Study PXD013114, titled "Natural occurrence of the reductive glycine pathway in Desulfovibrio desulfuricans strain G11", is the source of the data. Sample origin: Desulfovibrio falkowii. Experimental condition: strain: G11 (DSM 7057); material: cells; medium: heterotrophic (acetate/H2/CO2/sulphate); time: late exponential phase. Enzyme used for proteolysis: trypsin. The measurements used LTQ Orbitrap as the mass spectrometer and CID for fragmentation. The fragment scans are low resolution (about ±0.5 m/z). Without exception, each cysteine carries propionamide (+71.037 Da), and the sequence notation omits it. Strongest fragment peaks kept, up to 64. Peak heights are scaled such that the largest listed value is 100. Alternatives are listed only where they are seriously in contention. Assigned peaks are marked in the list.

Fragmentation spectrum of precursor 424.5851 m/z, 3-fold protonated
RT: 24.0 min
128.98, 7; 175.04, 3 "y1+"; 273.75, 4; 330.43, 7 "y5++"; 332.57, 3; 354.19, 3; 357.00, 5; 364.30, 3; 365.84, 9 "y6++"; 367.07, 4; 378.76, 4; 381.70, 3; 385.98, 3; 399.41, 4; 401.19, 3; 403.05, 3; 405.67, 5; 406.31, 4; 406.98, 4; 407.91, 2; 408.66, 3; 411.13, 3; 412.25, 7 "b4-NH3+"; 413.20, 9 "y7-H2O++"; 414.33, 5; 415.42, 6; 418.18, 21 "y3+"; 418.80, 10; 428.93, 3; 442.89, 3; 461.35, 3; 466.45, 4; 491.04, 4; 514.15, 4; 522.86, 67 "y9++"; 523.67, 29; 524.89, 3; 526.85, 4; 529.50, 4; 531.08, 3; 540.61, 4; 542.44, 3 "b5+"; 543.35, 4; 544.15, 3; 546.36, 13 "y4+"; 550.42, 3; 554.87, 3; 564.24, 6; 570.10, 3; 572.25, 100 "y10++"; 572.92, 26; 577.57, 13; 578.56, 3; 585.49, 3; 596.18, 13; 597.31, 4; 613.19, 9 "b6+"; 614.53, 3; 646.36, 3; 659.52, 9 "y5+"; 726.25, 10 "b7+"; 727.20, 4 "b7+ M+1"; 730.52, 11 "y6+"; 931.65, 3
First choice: KVNSIAIKNER (confident)
Modified residues: none; Formula: C54H98N18O17; Monoisotopic mass: 1270.7357 Da; Mass error: -1.8 ppm; Share of listed intensity explained: 53%; Bonds covered: 7 of 10; Taxon: Desulfovibrio falkowii